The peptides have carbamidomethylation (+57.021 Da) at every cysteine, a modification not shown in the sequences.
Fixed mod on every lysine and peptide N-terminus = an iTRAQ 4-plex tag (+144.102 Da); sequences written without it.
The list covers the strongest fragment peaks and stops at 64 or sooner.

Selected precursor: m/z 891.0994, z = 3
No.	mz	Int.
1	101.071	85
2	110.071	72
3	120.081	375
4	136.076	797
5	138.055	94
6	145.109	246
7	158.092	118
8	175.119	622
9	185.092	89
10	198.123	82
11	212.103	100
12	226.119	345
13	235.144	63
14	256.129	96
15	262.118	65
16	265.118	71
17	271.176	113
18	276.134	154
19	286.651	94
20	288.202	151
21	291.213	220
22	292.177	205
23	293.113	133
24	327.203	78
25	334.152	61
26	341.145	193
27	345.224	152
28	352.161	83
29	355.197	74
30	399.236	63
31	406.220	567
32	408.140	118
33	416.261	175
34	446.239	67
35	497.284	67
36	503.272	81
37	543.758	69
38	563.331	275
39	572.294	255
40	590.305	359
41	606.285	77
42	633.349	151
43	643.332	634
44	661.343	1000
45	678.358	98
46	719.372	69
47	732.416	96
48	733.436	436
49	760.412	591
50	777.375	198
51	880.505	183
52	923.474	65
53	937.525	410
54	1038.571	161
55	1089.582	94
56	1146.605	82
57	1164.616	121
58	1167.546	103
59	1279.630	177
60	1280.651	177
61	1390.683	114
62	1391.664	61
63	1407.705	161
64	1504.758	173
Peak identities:
  175.119 y1 +R
  288.202 y2 +I
  416.261 y3 +Q
  563.331 y4 +F
  733.436 y6 +GL
  880.505 y7 +F
  937.525 y8 +G
  1038.571 y9 +T
  1164.616 y11 +GS(-h2o)
  1279.630 y12 +D
  1407.705 y13 +Q
  1504.758 y14 +P
  292.177 b1 +F
  406.220 b2 +N
  503.272 b3 +P
  590.305 b4 +S
  661.343 b5 +A
  760.412 b6 +V
  923.474 b7 +Y
  1167.546 b9 +ED
  158.092 y1-NH3
  271.176 y2-NH3
  399.236 y3-NH3
  1089.582 y10-H2O
  1146.605 y11-H2O
  1390.683 y13-NH3
  572.294 b4-H2O
  643.332 b5-H2O
  633.349 a5
  732.416 a6
  185.092 internal PS
  198.123 internal PQ-CO
  212.103 internal NP
  226.119 internal PQ
  256.129 internal PSA
  262.118 internal GFG
  265.118 internal YE-CO
  276.134 internal FQ
  293.113 internal YE
  341.145 internal DPQ
  355.197 internal PSAV
  408.140 internal YED
  446.239 internal GLFQ
  101.071 Imm-Q
  120.081 Imm-F
  136.076 Imm-Y
  145.109 intact tag
Best match: FNPSAVYEDPQDGS(-h2o)TGFGLFQIR [strong, 85%]
Mass error: -2.7 ppm
Source protein: Lysozyme-like protein 4 (Lyzl4, Q9D925)
Measured neutral mass: 2670.276 Da
Residues whose order the peaks leave open: E8-D9, G13-S14, G18-L19

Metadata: The sample is from Mus musculus. Recorded for this sample: material: sperm; itraq mix: Cmtm4 knockout and wild type. The digest was prepared with trypsin. Acquisition was done on Q Exactive.